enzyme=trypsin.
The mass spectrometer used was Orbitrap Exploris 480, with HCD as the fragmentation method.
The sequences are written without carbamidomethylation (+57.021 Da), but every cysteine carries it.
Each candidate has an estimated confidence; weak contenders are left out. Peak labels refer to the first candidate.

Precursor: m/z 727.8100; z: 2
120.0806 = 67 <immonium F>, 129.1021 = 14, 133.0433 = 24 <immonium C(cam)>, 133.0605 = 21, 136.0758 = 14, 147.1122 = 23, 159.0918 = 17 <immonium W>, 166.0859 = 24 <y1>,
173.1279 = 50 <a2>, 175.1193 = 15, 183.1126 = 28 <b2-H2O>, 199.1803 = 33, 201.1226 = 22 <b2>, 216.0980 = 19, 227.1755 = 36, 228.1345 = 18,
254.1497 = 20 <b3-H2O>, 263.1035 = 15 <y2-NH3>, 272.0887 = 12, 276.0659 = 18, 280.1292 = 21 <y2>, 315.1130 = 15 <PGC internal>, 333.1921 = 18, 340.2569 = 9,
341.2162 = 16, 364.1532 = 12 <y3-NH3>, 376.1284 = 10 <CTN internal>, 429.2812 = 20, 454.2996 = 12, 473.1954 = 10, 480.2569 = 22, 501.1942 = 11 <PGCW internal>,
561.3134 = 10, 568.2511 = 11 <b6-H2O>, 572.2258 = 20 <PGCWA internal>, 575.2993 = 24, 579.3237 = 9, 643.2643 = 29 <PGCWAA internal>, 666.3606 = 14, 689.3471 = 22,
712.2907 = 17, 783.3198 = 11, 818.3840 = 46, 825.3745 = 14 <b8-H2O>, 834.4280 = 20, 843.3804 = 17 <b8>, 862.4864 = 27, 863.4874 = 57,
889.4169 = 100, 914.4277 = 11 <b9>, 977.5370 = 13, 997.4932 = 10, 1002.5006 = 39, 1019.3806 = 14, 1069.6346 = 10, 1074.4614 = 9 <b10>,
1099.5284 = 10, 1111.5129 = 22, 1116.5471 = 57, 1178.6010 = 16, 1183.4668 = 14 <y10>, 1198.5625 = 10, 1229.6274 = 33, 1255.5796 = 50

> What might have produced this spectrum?
LSAPGCWAACTNF
Estimated confidence: confident, 99%
Other contenders: none found

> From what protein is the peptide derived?
Proteolipid protein 2 (PLP2, Q04941), residues 7 to 19.